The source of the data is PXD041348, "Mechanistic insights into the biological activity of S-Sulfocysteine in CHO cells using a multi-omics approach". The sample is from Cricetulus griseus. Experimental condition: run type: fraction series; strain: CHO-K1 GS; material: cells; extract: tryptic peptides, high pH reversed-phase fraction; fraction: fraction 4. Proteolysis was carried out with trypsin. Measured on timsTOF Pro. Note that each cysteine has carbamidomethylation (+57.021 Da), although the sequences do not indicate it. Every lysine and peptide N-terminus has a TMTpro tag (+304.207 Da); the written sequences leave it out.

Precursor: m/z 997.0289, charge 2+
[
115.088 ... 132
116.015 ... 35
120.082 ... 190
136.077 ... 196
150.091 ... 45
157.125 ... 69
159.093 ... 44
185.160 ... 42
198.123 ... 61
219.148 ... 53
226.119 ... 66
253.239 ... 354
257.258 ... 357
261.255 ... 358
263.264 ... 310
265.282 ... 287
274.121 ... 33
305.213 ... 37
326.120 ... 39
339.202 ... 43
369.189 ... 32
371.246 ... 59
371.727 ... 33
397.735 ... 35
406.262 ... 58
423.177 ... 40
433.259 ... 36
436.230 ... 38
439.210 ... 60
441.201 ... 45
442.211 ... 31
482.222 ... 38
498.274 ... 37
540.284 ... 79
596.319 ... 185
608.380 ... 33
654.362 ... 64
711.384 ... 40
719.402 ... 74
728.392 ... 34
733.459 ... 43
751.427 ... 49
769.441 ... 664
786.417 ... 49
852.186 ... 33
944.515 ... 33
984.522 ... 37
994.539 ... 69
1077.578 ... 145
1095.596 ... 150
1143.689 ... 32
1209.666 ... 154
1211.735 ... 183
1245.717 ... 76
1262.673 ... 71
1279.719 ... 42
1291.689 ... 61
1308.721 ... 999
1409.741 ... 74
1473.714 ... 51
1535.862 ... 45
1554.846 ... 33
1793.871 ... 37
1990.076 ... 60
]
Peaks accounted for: 326.120 (y2 +CF), 406.262 (b1 +T), 769.441 (b4 +LSY), 994.539 (b6 +PQ), 1095.596 (b7 +T), 1209.666 (b8 +N), 1308.721 (b9 +V), 1554.846 (b11 +FV), 751.427 (b4-H2O), 1077.578 (b7-H2O), 1291.689 (b9-NH3), 198.123 (internal PQ-CO), 226.119 (internal PQ), 274.121 (internal IC), 120.082 (imm. F), 136.077 (imm. Y), 305.213 (tag ion)
Possible sequences:
1. TLSYPQTNVFVICF, near certain
PTMs: only the fixed ones | Elemental formula: C87[13C]7H142N18[15N]2O25S | Intensity explained: 43% | Bond coverage: 8 of 13 | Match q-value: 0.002 | Observed mass: 1992.043 Da | Cleavage: one end was not made by the enzyme | Order not shown by the fragments: L2-Y4, P5-Q6, F10-V11, C13-F14